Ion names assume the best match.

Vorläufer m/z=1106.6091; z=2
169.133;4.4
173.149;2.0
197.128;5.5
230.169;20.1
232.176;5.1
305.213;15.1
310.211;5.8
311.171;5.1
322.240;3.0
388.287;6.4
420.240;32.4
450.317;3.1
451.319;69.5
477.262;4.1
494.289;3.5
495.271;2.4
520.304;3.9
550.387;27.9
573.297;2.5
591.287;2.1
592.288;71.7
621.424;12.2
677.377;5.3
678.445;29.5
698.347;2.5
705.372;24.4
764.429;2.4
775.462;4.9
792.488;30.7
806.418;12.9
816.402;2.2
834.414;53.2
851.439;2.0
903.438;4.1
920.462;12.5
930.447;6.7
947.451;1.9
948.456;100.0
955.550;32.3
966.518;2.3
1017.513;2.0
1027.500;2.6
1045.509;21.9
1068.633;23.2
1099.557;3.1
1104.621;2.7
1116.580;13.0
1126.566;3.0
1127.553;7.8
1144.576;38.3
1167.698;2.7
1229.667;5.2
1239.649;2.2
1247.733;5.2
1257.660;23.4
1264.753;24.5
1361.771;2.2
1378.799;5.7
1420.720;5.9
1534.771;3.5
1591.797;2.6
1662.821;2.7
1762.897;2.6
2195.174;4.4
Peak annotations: 948.456 (b6), 592.288 (b3), 451.319 (y1), 834.414 (b5), 1144.576 (b8), 420.240 (b1), 955.550 (y6), 792.488 (y5), 678.445 (y4), 550.387 (y2), 1264.753 (y9), 705.372 (b4), 1257.660 (b9), 1068.633 (y7), 1045.509 (b7), 305.213 (intact tag), 1116.580 (a8), 806.418 (a5), 920.462 (a6), 621.424 (y3), 1127.553 (b8-NH3), 930.447 (b6-H2O), 1420.720 (b10), 310.211 (internal PVL), 1378.799 (y10), 197.128 (internal PV), 677.377 (a4), 1247.733 (y9-NH3), 1229.667 (a9), 311.171 (internal NPV), 775.462 (y5-NH3), 169.133 (internal PV-CO), 477.262 (b2), 1534.771 (b11), 1126.566 (b8-H2O), 1167.698 (y8), 1662.821 (b13), 1027.500 (b7-H2O), 1591.797 (b12), 1361.771 (y10-NH3), 816.402 (b5-H2O), 1239.649 (b9-H2O), 1017.513 (a7)
Assignment: [+304.2071]-DGDLENPVLYNGAVK[+304.2071]
ID confidence: secure, 99%
Mods: a TMTpro tag on the N-terminus and a TMTpro tag on K15 | Explained intensity: 90% | Source protein: Endoplasmic reticulum resident protein 29 (Erp29, P57759) | Location: 125-139 | Observed mass: 2211.204 Da | Residues the ladder does not order: none

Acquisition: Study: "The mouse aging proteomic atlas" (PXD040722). organism=Mus musculus. Sample conditions: strain: C57BL/6J; genotype: wild type; mixed in run: ages 6, 15, 24 and 30 months. Peptides were produced with trypsin as the protease. What were the spectra measured on? Orbitrap Fusion Lumos.